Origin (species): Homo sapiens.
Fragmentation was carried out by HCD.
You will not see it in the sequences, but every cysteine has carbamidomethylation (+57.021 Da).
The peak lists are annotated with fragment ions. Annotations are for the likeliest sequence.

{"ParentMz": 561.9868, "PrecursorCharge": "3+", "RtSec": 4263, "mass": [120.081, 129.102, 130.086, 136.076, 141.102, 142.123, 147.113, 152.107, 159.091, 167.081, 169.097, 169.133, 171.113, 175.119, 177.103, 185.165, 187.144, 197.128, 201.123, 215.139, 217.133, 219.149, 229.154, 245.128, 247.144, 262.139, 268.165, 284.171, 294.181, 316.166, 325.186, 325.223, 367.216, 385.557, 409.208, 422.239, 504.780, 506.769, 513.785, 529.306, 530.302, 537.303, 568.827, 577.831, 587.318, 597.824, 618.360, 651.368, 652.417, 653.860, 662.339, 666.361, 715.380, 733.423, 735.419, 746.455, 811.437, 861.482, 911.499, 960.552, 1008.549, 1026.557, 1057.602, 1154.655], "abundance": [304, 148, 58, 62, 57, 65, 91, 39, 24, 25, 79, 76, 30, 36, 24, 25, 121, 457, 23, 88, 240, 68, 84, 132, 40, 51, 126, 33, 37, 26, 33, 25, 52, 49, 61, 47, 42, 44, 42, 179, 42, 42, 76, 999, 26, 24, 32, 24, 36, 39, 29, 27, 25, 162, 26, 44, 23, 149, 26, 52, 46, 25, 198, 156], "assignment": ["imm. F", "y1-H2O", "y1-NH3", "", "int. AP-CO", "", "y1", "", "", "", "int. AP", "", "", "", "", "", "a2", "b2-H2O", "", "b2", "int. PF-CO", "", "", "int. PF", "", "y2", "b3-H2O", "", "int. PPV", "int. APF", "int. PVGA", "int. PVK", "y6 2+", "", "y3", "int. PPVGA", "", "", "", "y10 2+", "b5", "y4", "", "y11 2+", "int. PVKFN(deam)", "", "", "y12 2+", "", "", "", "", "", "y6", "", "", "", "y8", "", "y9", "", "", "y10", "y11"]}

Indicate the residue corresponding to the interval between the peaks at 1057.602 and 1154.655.
The observed gap, 97.053, agrees with the residue mass of proline (P), 97.053.

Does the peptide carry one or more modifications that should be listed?
Yes, it has deamidation on N15.

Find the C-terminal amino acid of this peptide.
Lysine [K].

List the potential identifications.
LTAPFPPVGAPVKFN(deam)K
Certainty: almost certain, 99%

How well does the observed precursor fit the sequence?
Using the theoretical m/z of 561.9871, one obtains an error of -0.6 ppm.

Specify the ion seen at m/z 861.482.
m/z 861.482 is y8: the last 8 residues (GAPVKFNK), charge 1+.